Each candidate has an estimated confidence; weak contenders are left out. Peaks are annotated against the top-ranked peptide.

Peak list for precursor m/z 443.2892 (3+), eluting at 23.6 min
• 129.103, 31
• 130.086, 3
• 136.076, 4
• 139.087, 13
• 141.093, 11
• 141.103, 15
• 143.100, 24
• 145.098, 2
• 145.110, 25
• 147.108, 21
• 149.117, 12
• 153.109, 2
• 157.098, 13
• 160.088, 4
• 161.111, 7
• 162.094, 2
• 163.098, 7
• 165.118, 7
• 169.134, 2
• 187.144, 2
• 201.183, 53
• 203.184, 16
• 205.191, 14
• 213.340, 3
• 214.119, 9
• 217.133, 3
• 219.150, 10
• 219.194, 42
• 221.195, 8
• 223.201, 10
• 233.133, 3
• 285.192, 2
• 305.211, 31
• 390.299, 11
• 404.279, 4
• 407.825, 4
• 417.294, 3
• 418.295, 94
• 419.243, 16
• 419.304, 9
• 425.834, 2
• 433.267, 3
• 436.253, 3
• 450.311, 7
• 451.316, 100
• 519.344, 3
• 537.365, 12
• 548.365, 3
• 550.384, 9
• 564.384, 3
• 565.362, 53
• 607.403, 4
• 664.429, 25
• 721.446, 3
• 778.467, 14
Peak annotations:
y1: 451.316
y2: 550.384
y3: 607.403
b1: 418.295
b2: 565.362
b3: 664.429
b4: 721.446
b5: 778.467
a1: 390.299
a2: 537.365
VG-28 internal: 129.103
VG internal: 157.098
VGG internal: 214.119
intact tag: 305.211
Best match: (+304.21)-IFVGGVK(+304.21), confident
Mods: an iTRAQ 8-plex tag on the N-terminus and an iTRAQ 8-plex tag on K7
Precursor mass error: -2.0 ppm
Bond coverage: 6 of 6
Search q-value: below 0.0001
Taxon: Acanthochromis polyacanthus
Residues the ladder does not order: none

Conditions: This sample is of Acanthochromis polyacanthus origin. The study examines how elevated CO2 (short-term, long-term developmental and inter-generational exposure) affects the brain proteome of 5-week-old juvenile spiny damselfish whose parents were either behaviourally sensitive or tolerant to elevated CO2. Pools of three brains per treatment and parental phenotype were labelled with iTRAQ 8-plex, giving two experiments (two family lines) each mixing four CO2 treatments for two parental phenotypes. Whole brain proteins from AllPrep flow-through, acetone precipitated, urea lysis, trypsin digestion, Sep-Pak desalting, iTRAQ 8-plex labelling of pooled samples, SCX fractionation into 15 fractions, nanoLC-MS/MS on Q Exactive HF, positive mode, top-10 HCD, three technical replicates. Sample conditions: material: whole brain; time: juvenile, 5 weeks old; extract: protein, tryptic peptides, SCX fractionated; mixed channels: control and elevated CO2 (short-term, long-term, inter-generational) for sensitive and tolerant parental phenotypes. The protease here was trypsin. Data acquired on Q Exactive HF.